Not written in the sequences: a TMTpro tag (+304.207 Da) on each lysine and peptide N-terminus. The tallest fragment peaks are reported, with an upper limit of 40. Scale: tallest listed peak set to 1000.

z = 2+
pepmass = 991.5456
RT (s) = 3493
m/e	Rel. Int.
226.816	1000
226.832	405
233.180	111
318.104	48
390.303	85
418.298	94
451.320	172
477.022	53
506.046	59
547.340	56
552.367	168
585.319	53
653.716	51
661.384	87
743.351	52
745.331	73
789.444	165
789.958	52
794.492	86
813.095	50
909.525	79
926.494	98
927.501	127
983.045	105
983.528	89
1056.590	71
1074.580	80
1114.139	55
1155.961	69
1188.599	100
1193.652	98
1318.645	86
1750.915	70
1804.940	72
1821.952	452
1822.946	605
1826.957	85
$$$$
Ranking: {"LENQHFDEITK": "secure, 99%"}
Elemental formula: C76[13C]14H142N18[15N]4O27; Intensity explained: 26%; Neutral mass: 1981.077 Da; Order not shown by the fragments: E8-I9
Interpreted peaks: 390.303 -> a1 | 418.298 -> b1 | 451.320 -> y1 | 547.340 -> b2 | 552.367 -> y2 | 661.384 -> b3 | 789.444 -> b4 | 794.492 -> y4 | 909.525 -> y5 | 926.494 -> b5 | 1056.590 -> y6 | 1188.599 -> b7 | 1193.652 -> y7

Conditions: The digestion used trypsin. The instrument used was Orbitrap Fusion Lumos.